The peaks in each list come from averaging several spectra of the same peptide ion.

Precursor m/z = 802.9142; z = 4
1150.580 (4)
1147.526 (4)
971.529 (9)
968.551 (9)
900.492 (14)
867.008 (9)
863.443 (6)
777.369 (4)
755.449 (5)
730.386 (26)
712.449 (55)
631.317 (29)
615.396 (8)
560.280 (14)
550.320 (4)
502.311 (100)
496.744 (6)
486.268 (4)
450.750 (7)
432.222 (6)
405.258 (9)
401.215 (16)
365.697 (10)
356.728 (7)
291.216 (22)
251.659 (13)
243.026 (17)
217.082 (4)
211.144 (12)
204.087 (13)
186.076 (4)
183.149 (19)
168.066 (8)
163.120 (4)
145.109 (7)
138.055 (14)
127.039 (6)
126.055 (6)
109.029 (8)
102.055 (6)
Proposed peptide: (itraq4)-ESAQAVAVALS(ph)PK(itraq4)ESSEDTEVPLPNK(itraq4) (55%) / (itraq4)-ESAQAVAVALSPK(itraq4)ES(ph)SEDTEVPLPNK(itraq4) (15%) / (itraq4)-ESAQAVAVALSPK(itraq4)ESS(ph)EDTEVPLPNK(itraq4) (15%) / (itraq4)-ESAQAVAVALSPK(itraq4)ESSEDT(ph)EVPLPNK(itraq4) (5%)
Same sequence; the site is what is uncertain.
From protein: Protein SON (Son, Q9QX47); Location: 1713-1738; Protein's organism: Mus musculus
Peak assignments for the first candidate: y(1) at 291.216; y(2) at 405.258; y(3) at 502.311; y(3)++ at 251.659; y(4) at 615.396; y(5) at 712.449; y(5)++ at 356.728; b(3) at 432.222; b(4) at 560.280; b(5) at 631.317; b(6) at 730.386; b(8) at 900.492; b(9) at 971.529; b(20)-H3PO4++ at 1150.580; int PL-CO at 183.149; int PL at 211.144; int ES at 217.082; imm(E) at 102.055; cleaved tag at 145.109

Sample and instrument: Origin (species): Mus musculus. Fragmentation method: HCD.